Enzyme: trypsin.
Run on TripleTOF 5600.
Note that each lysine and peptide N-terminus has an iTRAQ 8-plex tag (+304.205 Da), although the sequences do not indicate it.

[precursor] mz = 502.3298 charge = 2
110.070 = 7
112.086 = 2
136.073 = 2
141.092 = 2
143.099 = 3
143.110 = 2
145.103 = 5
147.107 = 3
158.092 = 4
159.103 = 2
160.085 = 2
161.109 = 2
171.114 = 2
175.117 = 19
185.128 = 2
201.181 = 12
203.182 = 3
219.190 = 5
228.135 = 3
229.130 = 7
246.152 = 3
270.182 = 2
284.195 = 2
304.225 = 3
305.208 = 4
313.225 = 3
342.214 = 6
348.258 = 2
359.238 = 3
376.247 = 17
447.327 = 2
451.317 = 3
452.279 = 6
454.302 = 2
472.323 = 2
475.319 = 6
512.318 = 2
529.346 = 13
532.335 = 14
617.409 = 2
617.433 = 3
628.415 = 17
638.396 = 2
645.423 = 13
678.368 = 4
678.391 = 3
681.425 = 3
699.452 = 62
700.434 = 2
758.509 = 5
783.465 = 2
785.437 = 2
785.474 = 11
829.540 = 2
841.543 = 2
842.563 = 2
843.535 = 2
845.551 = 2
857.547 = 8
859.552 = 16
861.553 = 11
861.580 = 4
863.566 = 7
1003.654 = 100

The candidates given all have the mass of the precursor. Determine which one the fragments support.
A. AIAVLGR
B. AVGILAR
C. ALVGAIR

B, AVGILAR. Matched b and y ions stand at 4 for A, 12 for B and 6 for C.

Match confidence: 99%
Peaks accounted for: immonium R-17 = 112.086, y1-17 = 158.092, y1 = 175.117, y2-17 = 229.130, y2 = 246.152, VGI internal = 270.182, GIL internal = 284.195, y3-17 = 342.214, a1 = 348.258, y3 = 359.238, b1 = 376.247, a2 = 447.327, y4 = 472.323, b2 = 475.319, y5-17 = 512.318, y5 = 529.346, b3 = 532.335, y6 = 628.415, b4 = 645.423, b5 = 758.509, b6 = 829.540, p = 1003.654